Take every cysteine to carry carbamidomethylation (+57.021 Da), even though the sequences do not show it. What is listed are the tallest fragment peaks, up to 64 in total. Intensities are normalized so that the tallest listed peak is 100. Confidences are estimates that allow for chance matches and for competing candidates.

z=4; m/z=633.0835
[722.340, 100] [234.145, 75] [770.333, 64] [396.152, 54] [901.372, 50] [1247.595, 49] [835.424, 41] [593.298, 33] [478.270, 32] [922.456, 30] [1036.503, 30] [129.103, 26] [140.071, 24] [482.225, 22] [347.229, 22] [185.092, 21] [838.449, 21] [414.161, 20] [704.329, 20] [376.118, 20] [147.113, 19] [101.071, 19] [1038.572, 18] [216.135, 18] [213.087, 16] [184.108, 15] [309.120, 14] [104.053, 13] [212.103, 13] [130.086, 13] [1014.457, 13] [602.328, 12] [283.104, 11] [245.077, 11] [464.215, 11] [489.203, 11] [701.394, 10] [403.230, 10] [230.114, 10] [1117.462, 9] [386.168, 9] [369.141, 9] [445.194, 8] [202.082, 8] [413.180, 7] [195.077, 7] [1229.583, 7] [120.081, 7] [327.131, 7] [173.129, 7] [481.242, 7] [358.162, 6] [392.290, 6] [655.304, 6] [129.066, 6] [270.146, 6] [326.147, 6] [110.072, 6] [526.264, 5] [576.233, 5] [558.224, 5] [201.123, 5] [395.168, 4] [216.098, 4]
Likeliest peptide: KSQVFSTAADGQTAVSIHVLQGER
How sure: 0.60
Also possible: none
Neutral mass: 2528.305 Da
Fragment assignments:
ion	m/z
Q immonium	101.071
H immonium	110.072
F immonium	120.081
b2	216.135
y5	602.328
y6	701.394
y7	838.449
y9	1038.572
Probably mixed in: QTNSIEDMISK [z=2] - y1 147.113, b2 230.114, y2 234.145, y3 347.229, y4 478.270, y5 593.298, y6 722.340, y7 835.424, y8 922.456, y9 1036.503

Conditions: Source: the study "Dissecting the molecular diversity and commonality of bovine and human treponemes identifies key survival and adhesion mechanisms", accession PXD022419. Conditions of this sample: organism: Treponema phagedenis; material: cell pellet. Digestion was done with trypsin. MS/MS acquired on Q Exactive.